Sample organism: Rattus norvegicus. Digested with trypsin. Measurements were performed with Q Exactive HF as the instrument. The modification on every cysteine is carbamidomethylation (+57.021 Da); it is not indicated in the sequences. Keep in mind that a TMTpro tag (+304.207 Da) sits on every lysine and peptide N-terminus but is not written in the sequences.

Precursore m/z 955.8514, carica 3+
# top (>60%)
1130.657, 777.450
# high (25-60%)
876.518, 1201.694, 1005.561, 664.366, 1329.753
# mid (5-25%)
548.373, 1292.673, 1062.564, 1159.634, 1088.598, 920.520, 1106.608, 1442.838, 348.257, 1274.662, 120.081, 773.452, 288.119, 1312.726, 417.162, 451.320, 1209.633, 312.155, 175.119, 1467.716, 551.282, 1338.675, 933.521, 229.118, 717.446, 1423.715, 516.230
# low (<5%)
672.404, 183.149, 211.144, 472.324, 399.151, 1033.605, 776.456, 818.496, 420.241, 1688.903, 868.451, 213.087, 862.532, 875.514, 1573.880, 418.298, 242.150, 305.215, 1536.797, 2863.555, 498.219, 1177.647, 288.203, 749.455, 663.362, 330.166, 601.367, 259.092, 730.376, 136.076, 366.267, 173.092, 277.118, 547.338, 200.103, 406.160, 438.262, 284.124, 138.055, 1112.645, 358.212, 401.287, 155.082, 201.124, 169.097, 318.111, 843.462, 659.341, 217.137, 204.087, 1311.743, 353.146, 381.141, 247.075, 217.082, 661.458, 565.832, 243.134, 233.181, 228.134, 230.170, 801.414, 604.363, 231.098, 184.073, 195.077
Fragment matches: 175.119: y1 +R, 288.203: y2 +L, 401.287: y3 +L, 472.324: y4 +A, 601.367: y5 +E, 672.404: y6 +A, 773.452: y7 +T, 920.520: y8 +F, 1033.605: y9 +L, 1130.657: y10 +P, 565.832: y10^2+, 1201.694: y11 +A, 1329.753: y12 +Q, 1442.838: y13 +L, 1573.880: y14 +M, 1688.903: y15 +D, 420.241: b1 +D, 551.282: b2 +M, 664.366: b3 +L, 777.450: b4 +I, 876.518: b5 +V, 1005.561: b6 +E, 1106.608: b7 +T, 1177.647: b8 +A, 1292.673: b9 +D, 1423.715: b10 +M, 1536.797: b11 +L, 1112.645: y10-H2O, 1311.743: y12-H2O, 1312.726: y12-NH3, 1088.598: b7-H2O, 1159.634: b8-H2O, 1274.662: b9-H2O, 749.455: a4, 155.082: int(TA-H2O), 169.097: int(AP), 173.092: int(TA), 183.149: int(PL-CO), 200.103: int(QA), 201.124: int(VE-CO), 211.144: int(PL), 213.087: int(ET-H2O), 229.118: int(VE), 231.098: int(ET), 242.150: int(LQ), 247.075: int(DM), 288.119: int(TAD), 312.155: int(VET-H2O), 318.111: int(ADM), 330.166: int(VET), 358.212: int(PLF), 417.162: int(ETAD), 659.341: int(PLFTAE), 120.081: immonium F, 305.215: cleaved tag
Call: DMLIVETADMLQAPLFTAEALLR, high
Modified residues: only the fixed ones
Mass error: -1.0 ppm
Share of listed intensity explained: 79%
Backbone bonds with an ion: 22 of 22
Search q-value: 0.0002
Neutral mass: 2864.532 Da
Stretches of unproven order: none
Looks chimeric with: IEGLTDEFEELEFLSTINVGLTSISNLPK, charge 4, m/z 955.02; its peaks: 451.320: y1, 547.338: b2, 548.373: y2, 604.363: b3, 661.458: y3, 717.446: b4, 818.496: b5, 862.532: y5, 933.521: b6, 1062.564: b7, 1209.633: b8, 1338.675: b9, 1467.716: b10